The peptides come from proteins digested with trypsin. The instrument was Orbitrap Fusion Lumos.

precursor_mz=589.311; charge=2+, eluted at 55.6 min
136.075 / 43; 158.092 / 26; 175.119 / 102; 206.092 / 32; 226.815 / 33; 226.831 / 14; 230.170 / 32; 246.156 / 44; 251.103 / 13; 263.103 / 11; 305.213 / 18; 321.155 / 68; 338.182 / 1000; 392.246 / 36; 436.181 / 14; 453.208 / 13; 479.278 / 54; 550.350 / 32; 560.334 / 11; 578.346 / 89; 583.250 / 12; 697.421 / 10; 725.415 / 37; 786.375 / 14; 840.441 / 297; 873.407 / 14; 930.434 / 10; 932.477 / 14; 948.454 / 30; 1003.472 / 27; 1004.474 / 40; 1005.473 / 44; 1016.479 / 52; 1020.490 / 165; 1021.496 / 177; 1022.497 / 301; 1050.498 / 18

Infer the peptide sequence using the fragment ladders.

For the precursor at m/z 589.311 in charge state 2+, the neutral mass is 1176.607 Da.

y series read C-terminus first; origin at water plus a proton (19.018):
y1 175.119: +156.101 = R
y2 338.182: +163.063 = Y
y3 453.208: +115.026 = D
y? 786.375: +333.167 = possibly F + W (order not shown)
From the final y ion to the whole peptide (MH+): 391.24 = S with the terminal +304.21

For the b series, read from the N-terminus and start from a proton (1.007):
b1 392.246: +391.239 = S with the terminal +304.21
b2 479.278: +87.032 = S
b3 578.346: +99.068 = V
b4 725.415: +147.069 = F
b5 840.441: +115.026 = D
Taking water and the last b ion from MH+ leaves 319.16 = possibly R + Y (order not shown)

[TMTpro]-SSVFDYR is the matched peptide, and its calculated mass is 1176.610 Da.

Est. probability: 0.99
Fragment matches:
175.119 y1
338.182 y2
453.208 y3
786.375 y6
392.246 b1
479.278 b2
578.346 b3
725.415 b4
840.441 b5
158.092 y1-NH3
321.155 y2-NH3
436.181 y3-NH3
583.250 y4-NH3
560.334 b3-H2O
550.350 a3
697.421 a4
263.103 FD internal
136.075 Y immonium
305.213 tag ion